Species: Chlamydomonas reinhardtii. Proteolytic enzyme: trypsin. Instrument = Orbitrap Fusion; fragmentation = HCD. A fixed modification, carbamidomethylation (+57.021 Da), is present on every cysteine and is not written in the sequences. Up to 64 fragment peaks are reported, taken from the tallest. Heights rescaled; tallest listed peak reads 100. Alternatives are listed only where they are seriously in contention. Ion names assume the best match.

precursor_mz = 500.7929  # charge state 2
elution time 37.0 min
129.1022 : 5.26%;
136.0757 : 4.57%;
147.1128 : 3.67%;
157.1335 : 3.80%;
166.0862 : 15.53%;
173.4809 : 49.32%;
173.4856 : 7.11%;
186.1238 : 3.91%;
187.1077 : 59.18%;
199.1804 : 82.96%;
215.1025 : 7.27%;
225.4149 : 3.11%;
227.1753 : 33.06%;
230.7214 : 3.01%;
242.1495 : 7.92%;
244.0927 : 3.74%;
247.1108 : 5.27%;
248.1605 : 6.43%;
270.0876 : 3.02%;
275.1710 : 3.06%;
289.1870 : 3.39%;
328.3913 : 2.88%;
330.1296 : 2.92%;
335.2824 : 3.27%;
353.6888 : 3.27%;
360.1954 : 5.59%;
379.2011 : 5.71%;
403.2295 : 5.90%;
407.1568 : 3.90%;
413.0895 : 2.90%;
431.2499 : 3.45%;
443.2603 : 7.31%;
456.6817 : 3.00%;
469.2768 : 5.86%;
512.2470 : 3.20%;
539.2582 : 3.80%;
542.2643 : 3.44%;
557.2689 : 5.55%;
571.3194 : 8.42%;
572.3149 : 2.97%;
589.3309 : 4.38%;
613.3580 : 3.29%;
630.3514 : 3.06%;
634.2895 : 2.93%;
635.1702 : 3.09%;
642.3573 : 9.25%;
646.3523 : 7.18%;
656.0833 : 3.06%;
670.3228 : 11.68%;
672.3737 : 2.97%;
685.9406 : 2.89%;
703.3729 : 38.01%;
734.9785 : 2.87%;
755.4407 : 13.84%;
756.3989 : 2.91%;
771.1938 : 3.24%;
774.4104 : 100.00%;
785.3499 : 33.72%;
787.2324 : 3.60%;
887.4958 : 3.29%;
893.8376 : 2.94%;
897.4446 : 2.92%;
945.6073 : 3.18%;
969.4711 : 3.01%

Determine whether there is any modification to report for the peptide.
Modifications to report: none.

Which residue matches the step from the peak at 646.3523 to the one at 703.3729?
A gap of 57.0206 fits glycine (G), residue mass 57.0215.

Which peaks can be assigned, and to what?
147.11	y1
289.19	y3
403.23	y4
589.33	y6
646.35	y7
703.37	y8
774.41	y9
887.50	y10
227.18	b2
129.10	y1-H2O
571.32	y6-H2O
756.40	y9-H2O
199.18	a2
187.11	int(SV)
242.15	int(LAG)

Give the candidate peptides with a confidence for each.
  LLAGGSVNAAK, probability 99%
Probable second peptide in the scan: DVDGAYMTK (2+, m/z 500.23): b2 215.10, y2 248.16, b3 330.13, y3 379.20, y4 542.26, y6 670.32, y7 785.35